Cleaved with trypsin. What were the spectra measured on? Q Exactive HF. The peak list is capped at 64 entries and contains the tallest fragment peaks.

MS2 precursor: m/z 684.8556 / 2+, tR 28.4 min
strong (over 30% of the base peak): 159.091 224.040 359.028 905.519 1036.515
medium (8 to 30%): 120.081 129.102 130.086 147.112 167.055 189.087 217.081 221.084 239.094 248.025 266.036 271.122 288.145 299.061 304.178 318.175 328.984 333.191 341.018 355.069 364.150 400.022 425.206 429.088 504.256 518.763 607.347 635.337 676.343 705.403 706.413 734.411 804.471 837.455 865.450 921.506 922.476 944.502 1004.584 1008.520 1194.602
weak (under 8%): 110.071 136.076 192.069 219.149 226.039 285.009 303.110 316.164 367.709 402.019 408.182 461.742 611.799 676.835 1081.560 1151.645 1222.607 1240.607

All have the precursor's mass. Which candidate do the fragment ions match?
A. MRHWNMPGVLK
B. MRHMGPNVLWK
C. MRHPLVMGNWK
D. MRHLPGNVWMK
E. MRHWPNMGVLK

Candidate C.

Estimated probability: 99%
Peak assignments: 110.071 = imm(H); 129.102 = y1-H2O; 130.086 = y1-NH3; 147.112 = y1; 159.091 = imm(W); 271.122 = b2-NH3; 288.145 = b2; 303.110 = MGN internal; 316.164 = y2-NH3; 318.175 = b5++; 333.191 = y2; 367.709 = b6++; 408.182 = b3-NH3; 425.206 = b3; 461.742 = b8++; 504.256 = y4; 518.763 = b9++; 607.347 = a5; 611.799 = b10++; 635.337 = b5; 676.343 = precursor-NH3++; 706.413 = a6; 734.411 = b6; 837.455 = a7; 865.450 = b7; 922.476 = b8; 944.502 = y8; 1008.520 = a9; 1036.515 = b9; 1081.560 = y9